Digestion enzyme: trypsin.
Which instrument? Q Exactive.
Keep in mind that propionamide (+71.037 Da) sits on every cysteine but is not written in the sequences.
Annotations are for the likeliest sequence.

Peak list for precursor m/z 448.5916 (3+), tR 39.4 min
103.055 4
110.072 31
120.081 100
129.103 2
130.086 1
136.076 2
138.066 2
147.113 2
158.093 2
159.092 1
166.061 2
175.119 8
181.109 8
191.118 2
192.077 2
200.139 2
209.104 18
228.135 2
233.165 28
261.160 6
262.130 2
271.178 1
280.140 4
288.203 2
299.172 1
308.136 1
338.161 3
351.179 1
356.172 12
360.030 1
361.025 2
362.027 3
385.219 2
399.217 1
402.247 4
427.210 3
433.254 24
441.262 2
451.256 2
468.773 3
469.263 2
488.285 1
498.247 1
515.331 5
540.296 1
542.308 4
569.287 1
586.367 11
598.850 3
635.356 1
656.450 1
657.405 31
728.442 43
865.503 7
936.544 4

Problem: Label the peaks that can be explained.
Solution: y1 +R at 175.119, y2 +L at 288.203, y3 +N at 402.247, y4 +L at 515.331, y5 +A at 586.367, y6 +A at 657.405, y7 +A at 728.442, y8 +H at 865.503, y8^2 at 433.254, y9 +A at 936.544, y9^2 at 468.773, y10^2 +F at 542.308, y11^2 +L at 598.850, b2 +FL at 261.160, y1-NH3 at 158.093, y2-NH3 at 271.178, y3-NH3 at 385.219, a2 at 233.165, AH-CO internal at 181.109, LN-CO internal at 200.139, AH internal at 209.104, LN internal at 228.135, AHA internal at 280.140, ALN internal at 299.172, AHAA internal at 351.179, FAH internal at 356.172, FAHA internal at 427.210, immonium H at 110.072, immonium F at 120.081

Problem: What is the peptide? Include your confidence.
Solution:
1. FLFAHAAALNLR, probability 0.99

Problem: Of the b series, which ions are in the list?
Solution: b2.

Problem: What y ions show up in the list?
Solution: y1, y2, y3, y4, y5, y6, y7, y8, y9, y10 and y11.

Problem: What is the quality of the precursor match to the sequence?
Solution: A theoretical m/z of 448.5909 puts the error at +1.5 ppm.